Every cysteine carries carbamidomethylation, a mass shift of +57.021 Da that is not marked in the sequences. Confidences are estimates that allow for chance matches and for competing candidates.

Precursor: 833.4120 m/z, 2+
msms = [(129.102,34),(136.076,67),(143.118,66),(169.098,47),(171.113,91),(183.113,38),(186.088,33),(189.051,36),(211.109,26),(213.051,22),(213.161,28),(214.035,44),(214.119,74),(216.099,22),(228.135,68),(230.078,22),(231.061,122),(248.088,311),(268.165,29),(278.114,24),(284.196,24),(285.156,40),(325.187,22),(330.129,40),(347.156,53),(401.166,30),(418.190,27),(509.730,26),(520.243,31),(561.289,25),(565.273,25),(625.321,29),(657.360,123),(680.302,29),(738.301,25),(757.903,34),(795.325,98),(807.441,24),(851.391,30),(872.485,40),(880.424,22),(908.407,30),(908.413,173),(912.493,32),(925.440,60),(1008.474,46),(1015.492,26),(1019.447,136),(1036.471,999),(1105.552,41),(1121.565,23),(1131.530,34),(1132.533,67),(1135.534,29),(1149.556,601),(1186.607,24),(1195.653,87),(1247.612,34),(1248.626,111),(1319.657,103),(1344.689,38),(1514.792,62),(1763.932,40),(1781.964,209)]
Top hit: NAIEHDDIQIVAVND, 99%
Formula: C70H112N20O27; Backbone bonds with an ion: 10 of 14; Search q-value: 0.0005; Organism: Sordaria macrospora; Termini: one end was not made by the enzyme
Ions assigned: int VA-CO = 143.118 | int VA = 171.113 | b2 = 186.088 | int IV = 213.161 | int VN = 214.119 | y2-H2O = 230.078 | y2-NH3 = 231.061 | y2 = 248.088 | int IVA = 284.196 | int AVN = 285.156 | y3-NH3 = 330.129 | y3 = 347.156 | y4-NH3 = 401.166 | y4 = 418.190 | b9-H2O++ = 509.730 | b5 = 565.273 | b6 = 680.302 | b7 = 795.325 | b8 = 908.413 | a9 = 1008.474 | b9-NH3 = 1019.447 | b9 = 1036.471 | a10 = 1121.565 | b10-H2O = 1131.530 | b10-NH3 = 1132.533 | b10 = 1149.556 | b11 = 1248.626 | b12 = 1319.657

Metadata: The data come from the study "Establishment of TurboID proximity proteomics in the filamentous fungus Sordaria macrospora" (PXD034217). Sample source (organism): Sordaria macrospora. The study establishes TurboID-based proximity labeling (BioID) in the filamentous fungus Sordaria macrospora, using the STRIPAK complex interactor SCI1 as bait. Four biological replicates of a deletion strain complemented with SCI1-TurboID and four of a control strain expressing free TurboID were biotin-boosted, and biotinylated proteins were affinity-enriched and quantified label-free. Recorded for this sample: material: mycelium; medium: Sordaria Westergaard's medium with 50 nM biotin and 40 mg/L arginine; time: 4 days growth; treatment: biotin boost 10 µM, 30 min; extract: biotin affinity purification (Strep-Tactin). Enzyme: trypsin. Instrument = Q Exactive HF. These are deconvoluted peaks, so an ion of higher charge, the precursor included, can appear at its 1+ m/z.